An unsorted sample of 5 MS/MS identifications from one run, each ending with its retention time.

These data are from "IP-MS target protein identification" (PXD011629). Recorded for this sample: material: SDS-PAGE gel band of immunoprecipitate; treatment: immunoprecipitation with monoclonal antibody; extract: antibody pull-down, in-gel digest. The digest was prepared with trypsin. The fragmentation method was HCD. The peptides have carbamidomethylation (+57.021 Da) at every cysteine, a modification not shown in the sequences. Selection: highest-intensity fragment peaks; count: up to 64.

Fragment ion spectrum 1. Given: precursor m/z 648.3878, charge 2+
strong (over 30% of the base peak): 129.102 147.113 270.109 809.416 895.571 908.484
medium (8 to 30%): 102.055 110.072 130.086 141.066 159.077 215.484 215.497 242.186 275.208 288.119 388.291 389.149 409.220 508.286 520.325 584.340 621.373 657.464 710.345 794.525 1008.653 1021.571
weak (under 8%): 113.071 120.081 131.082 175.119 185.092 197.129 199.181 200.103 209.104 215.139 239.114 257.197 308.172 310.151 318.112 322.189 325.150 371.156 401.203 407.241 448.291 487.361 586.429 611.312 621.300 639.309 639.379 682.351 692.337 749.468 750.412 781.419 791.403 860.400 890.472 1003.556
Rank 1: GTEITHAVVIKK (99%)
Annotation: y1 +K (147.113) | y2 +K (275.208) | y3 +I (388.291) | y4 +V (487.361) | y5 +V (586.429) | y6 +A (657.464) | y7 +H (794.525) | y8 +T (895.571) | y8 2+ (448.291) | y9 +I (1008.653) | b2 +GT (159.077) | b3 +E (288.119) | b4 +I (401.203) | b6 +TH (639.309) | b7 +A (710.345) | b8 +V (809.416) | b9 +V (908.484) | b10 +I (1021.571) | y1-H2O (129.102) | y1-NH3 (130.086) | y2-H2O (257.197) | b2-H2O (141.066) | b3-H2O (270.109) | b6-H2O (621.300) | b7-H2O (692.337) | b8-H2O (791.403) | b9-H2O (890.472) | b10-H2O (1003.556) | a2 (131.082) | a6 (611.312) | a7 (682.351) | a8 (781.419) | prec-H2O 2+ (639.379) | int(IT-H2O) (197.129) | int(HA) (209.104) | int(IT) (215.139) | int(TH) (239.114) | int(IK) (242.186) | int(HAV) (308.172) | int(THA) (310.151) | int(HAVV) (407.241) | int(THAV) (409.220) | immonium E (102.055) | immonium H (110.072)
RT: 28.4 min

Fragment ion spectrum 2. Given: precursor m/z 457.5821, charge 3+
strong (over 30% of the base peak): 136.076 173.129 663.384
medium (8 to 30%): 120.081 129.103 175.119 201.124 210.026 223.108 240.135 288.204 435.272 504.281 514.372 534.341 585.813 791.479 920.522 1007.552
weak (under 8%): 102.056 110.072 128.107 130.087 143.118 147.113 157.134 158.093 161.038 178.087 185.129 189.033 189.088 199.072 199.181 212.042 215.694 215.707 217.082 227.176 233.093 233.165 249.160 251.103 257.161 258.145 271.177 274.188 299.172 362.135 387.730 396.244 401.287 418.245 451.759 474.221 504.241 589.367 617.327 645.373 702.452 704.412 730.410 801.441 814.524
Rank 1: SLYSEKEVFIR (99%)
Annotation: y1 +R (175.119) | y2 +I (288.204) | y3 +F (435.272) | y4 +V (534.341) | y5 +E (663.384) | y6 +K (791.479) | y6 2+ (396.244) | y7 +E (920.522) | y8 +S (1007.552) | y8 2+ (504.281) | y9 2+ +Y (585.813) | b2 +SL (201.124) | y1-NH3 (158.093) | y2-NH3 (271.177) | y3-NH3 (418.245) | y5-H2O (645.373) | y6-NH3 2+ (387.730) | y7-H2O 2+ (451.759) | a2 (173.129) | int(SE-CO) (189.088) | int(SE-H2O) (199.072) | int(SE) (217.082) | int(YS-CO) (223.108) | int(YS-H2O) (233.093) | int(EK-H2O) (240.135) | int(YS) (251.103) | int(EK) (258.145) | int(SEKE) (474.221) | immonium E (102.056) | immonium F (120.081) | immonium Y (136.076)
RT: 39.2 min

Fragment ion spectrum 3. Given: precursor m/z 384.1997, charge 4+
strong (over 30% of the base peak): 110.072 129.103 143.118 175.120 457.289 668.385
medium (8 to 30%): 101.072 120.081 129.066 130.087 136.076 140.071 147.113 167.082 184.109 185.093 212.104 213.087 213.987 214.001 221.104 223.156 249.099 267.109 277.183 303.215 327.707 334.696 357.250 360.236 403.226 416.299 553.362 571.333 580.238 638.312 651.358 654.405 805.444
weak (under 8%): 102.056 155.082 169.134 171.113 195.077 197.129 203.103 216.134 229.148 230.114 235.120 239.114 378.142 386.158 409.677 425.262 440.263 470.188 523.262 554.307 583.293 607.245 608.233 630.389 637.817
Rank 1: AGIQTEEHPNPGKR (99%)
Annotation: y1 +R (175.120) | y2 +K (303.215) | y3 +G (360.236) | y4 +P (457.289) | y4 2+ (229.148) | y5 +N (571.333) | y6 +P (668.385) | y6 2+ (334.696) | y7 +H (805.444) | y7 2+ (403.226) | b2 +AG (129.066) | y4-NH3 (440.263) | y5-NH3 (554.307) | y6-NH3 (651.358) | y9-H2O 2+ (523.262) | y11-H2O 2+ (637.817) | y11-NH3 2+ (638.312) | a2 (101.072) | int(GI-CO) (143.118) | int(PG) (155.082) | int(GI) (171.113) | int(PN-CO) (184.109) | int(PN) (212.104) | int(QT) (230.114) | int(HP) (235.120) | int(EH-CO) (239.114) | int(EH-H2O) (249.099) | int(EH) (267.109) | immonium E (102.056) | immonium H (110.072)
RT: 23.1 min

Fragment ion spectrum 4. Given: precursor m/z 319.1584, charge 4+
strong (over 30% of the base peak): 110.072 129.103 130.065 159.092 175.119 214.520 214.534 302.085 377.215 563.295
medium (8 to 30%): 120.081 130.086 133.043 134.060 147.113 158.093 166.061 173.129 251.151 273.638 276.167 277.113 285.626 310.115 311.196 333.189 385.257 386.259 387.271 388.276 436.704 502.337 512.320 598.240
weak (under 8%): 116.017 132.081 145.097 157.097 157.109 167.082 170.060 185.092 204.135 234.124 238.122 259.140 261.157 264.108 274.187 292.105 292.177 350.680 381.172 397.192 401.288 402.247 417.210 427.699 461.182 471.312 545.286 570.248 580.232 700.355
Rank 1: ICKGDHWTTR (99%)
Annotation: y1 +R (175.119) | y2 +T (276.167) | y3 +T (377.215) | y4 +W (563.295) | y5 +H (700.355) | y5 2+ (350.680) | y5 3+ (234.124) | y7 2+ +GD (436.704) | y1-H2O (157.109) | y1-NH3 (158.093) | y2-NH3 (259.140) | y4-H2O (545.286) | y4-NH3 2+ (273.638) | y7-H2O 2+ (427.699) | int(GDH) (310.115) | int(CKGD) (461.182) | immonium H (110.072) | immonium C(cam) (133.043) | immonium W (159.092)
RT: 23.8 min

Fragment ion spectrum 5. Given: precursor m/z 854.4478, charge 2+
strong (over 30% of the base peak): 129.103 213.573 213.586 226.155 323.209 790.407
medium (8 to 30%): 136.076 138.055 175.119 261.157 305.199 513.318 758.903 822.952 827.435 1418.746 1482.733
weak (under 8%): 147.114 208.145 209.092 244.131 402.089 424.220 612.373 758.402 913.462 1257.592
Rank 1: KPPKPQLM[+15.9949]ANYYNK (99%)
Annotation: y1 +K (147.114) | y2 +N (261.157) | y3 +Y (424.220) | y10 (1257.592) | y12 +PK (1482.733) | y13 2+ +P (790.407) | b2 +KP (226.155) | b3 +P (323.209) | y1-H2O (129.103) | y2-NH3 (244.131) | y12-CH4SO (1418.746) | y13-CH4SO 2+ (758.402) | b2-H2O (208.145) | b3-H2O (305.199) | immonium Y (136.076)
RT: 28.9 min